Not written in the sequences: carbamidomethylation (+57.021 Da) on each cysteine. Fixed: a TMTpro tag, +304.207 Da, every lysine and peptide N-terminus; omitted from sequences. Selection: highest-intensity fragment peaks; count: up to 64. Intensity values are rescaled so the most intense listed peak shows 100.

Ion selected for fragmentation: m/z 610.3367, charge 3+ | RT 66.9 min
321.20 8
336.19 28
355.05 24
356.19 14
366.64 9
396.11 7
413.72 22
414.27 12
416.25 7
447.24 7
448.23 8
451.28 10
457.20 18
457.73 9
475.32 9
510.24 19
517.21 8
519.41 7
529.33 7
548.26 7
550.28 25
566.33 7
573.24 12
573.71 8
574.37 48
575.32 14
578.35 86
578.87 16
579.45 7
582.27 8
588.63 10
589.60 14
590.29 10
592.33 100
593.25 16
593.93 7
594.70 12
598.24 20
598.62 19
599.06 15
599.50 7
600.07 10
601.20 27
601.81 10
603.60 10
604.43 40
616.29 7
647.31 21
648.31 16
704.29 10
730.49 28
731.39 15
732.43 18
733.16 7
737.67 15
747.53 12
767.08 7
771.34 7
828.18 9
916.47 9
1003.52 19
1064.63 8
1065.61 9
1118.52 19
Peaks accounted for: 416.25 -> y3, 529.33 -> y4, 616.29 -> y5, 730.49 -> y6, 916.47 -> y7, 1003.52 -> y8, 1118.52 -> y9, 475.32 -> b2, 574.37 -> b3, 457.73 -> b6++, 550.28 -> b7++, 771.34 -> b11++, 828.18 -> b12++, 447.24 -> a2, 604.43 -> prec-H2O+++, 575.32 -> b3 13C, 731.39 -> y6 13C
Interpretation: GLVHDSWNSLQLR, 99%
Modifications: only the fixed ones; Molecular formula: C75[13C]7H130N22[15N]2O23; Monoisotopic mass: 1827.9916 Da; Matched intensity: 27%; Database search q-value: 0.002; Measured neutral mass: 1827.988 Da

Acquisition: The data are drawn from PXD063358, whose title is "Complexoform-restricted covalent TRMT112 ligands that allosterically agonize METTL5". The origin of the sample is Homo sapiens. The sample: strain: Ramos; material: cells; extract: streptavidin enrichment of probe-labelled proteins (protein-directed ABPP); method: TMT multiplex, MS3, Orbitrap; multiplexed conditions: DMSO or competitors FWG-1A, FWG-1B, FWG-2A, FWG-2B (50 µM, 3 h) followed by alkyne probes FWG-3A, FWG-3B, FWG-4A, FWG-4B (10 µM, 1 h); fraction: 01. The peptides result from digestion with trypsin. The peptide ions were fragmented by CID. Fragment tolerance: 0.5 m/z.